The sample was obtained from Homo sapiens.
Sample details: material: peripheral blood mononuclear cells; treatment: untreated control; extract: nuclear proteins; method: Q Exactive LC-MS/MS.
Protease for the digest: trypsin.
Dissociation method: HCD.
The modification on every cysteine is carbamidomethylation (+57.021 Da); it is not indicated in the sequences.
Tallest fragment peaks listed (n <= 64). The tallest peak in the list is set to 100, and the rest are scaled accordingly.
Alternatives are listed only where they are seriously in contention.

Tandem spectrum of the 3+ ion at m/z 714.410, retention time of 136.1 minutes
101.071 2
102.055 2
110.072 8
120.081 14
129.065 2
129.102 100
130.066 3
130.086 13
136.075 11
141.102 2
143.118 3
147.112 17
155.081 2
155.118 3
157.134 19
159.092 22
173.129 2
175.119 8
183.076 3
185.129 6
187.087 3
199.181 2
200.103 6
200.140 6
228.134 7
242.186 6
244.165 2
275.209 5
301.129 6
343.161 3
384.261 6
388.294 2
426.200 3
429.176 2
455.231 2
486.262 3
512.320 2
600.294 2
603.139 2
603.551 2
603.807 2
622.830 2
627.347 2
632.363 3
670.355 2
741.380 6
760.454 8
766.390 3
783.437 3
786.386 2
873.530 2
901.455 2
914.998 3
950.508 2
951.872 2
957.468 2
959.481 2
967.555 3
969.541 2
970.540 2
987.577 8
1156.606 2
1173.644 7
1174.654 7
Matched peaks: y1 +K 147.112; y2 +K 275.209; y3 +L 388.294; y5 +DE 632.363; y6 +K 760.454; y7 +I 873.530; y8 +N 987.577; y9 +W 1173.644; b2 +AL 185.129; b4 +KA 384.261; b5 +Q 512.320; b7 +ND 741.380; b9 +LI 967.555; y1-H2O 129.102; y1-NH3 130.086; y8-NH3 970.540; y16-H2O++ 969.541; a2 157.134; internal NDL 343.161; immonium Q 101.071; immonium E 102.055; immonium W 159.092; y9 13C 1174.654
Candidate: ALKAQNDLIWNIKDELKK as its M+1 isotope
Certainty: 85%
Other contenders: ALKAQNDLIWN(+0.98)IKDELKK - 5%
Molecular formula: C97H162N26O28; Matched intensity: 63%; Backbone bonds with an ion: 12 of 17